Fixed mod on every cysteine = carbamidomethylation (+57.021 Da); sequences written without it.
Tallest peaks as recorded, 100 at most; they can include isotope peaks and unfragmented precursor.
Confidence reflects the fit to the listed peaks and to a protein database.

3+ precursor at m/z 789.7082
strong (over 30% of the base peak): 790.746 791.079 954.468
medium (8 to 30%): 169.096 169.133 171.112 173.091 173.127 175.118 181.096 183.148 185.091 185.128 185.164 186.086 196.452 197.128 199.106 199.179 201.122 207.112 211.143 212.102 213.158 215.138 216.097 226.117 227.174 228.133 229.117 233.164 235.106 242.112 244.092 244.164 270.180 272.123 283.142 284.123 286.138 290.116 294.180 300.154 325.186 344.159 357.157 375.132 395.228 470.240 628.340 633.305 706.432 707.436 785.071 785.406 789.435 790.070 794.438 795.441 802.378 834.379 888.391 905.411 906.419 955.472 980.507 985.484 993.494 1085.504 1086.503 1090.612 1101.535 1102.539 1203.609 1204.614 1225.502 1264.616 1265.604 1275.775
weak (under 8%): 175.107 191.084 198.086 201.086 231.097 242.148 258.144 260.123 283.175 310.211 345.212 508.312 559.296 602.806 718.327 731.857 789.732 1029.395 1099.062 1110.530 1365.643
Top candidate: CPVLYSNAPTYFCGQTLTFK
Confidence in the match: 99%
Formula: C108H159N25O31S2
Calculated monoisotopic mass: 2366.1075 Da
Precursor error: -2.0 ppm
Cleavages seen: 12 of 19
Order not fixed by the main ion series: C1-V3, S6-N7, T10-Y11, G14-T16, F19-K20
Fragment matches:
294.180 → y2
310.211 → internal PVL
357.157 → b3
395.228 → y3
470.240 → b4
508.312 → y4
633.305 → b5
731.857 → y12^2
794.438 → y7
795.441 → y7 iso1
834.379 → b7
888.391 → b8-NH3
905.411 → b8
906.419 → b8 iso1
954.468 → y8
955.472 → y8 iso1
1085.504 → b10-H2O
1086.503 → b10-H2O iso1
1101.535 → y9
1102.539 → y9 iso1
1365.643 → y11

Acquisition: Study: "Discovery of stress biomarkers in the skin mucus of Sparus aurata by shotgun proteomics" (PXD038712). The analysed material came from Sparus aurata. Recorded for this sample: material: skin mucus; treatment: hypoxia. Protease for the digest: trypsin. Instrument of acquisition: Q Exactive.